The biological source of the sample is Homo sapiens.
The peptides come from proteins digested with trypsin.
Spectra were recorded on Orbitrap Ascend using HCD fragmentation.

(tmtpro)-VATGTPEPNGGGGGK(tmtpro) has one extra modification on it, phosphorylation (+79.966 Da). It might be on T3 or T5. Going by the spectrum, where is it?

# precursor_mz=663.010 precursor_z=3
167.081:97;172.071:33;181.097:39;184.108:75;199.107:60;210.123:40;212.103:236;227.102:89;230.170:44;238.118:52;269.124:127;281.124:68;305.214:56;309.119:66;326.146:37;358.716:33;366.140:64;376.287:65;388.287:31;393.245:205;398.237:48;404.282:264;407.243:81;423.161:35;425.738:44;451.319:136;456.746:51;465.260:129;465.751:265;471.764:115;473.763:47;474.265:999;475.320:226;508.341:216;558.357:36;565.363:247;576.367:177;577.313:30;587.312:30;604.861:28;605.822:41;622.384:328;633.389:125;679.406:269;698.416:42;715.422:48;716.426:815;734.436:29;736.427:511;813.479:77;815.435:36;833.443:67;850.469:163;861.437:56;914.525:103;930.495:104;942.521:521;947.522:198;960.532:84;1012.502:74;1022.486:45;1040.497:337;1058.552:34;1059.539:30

The site of modification is T5; the peptide is (tmtpro)-VATGT(ph)PEPNGGGGGK(tmtpro). Take b3 at 576.367 and b4 at 633.389: this evidence fits T5 and not T3.

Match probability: 99%
Peak annotations: 172.071 = internal NG; 184.108 = internal PN-CO; 199.107 = internal PE-CO; 212.103 = internal PN; 227.102 = internal PE; 269.124 = internal PNG; 305.214 = intact tag; 326.146 = internal PNGG; 376.287 = a1; 404.282 = b1; 425.738 = y7^2+; 451.319 = y1; 465.751 = y8-NH3^2+; 474.265 = y8^2+; 475.320 = b2; 508.341 = y2; 558.357 = b3-H2O; 565.363 = y3; 576.367 = b3; 587.312 = y10^2+; 622.384 = y4; 633.389 = b4; 679.406 = y5; 716.426 = b5-H3PO4; 736.427 = y6; 813.479 = b6-H3PO4; 833.443 = y7-NH3; 850.469 = y7; 930.495 = y8-NH3; 942.521 = b7-H3PO4; 947.522 = y8; 1012.502 = a7; 1022.486 = b7-H2O; 1040.497 = b7; 1058.552 = y9-H2O; 1059.539 = y9-NH3